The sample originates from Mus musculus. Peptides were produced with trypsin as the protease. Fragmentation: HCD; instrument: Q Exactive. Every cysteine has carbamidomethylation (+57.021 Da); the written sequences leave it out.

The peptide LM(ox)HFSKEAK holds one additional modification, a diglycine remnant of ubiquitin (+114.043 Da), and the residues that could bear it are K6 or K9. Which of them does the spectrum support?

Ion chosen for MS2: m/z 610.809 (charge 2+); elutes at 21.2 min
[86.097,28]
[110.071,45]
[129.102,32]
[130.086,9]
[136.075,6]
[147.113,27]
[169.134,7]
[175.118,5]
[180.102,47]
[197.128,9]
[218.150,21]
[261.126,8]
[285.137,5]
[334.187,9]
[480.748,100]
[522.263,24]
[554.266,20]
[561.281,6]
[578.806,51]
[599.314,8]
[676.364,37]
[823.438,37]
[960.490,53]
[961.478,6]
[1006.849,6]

It is on K6, making the peptide LM(ox)HFSK(gg)EAK. K6 accounts for y(1) at 147.113 and y(2) at 218.150, which K9 cannot do.

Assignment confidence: 99%
Annotated peaks: 86.097: L/I immonium, 110.071: H immonium, 129.102: y(1)-H2O, 130.086: y(1)-NH3, 147.113: y(1), 197.128: b(2)-CH4SO, 218.150: y(2), 261.126: b(2), 285.137: int(HF), 334.187: b(3)-CH4SO, 480.748: y(7)++, 522.263: y(8)-CH4SO++, 554.266: y(8)++, 578.806: precursor-CH4SO++, 676.364: y(5), 823.438: y(6), 960.490: y(7)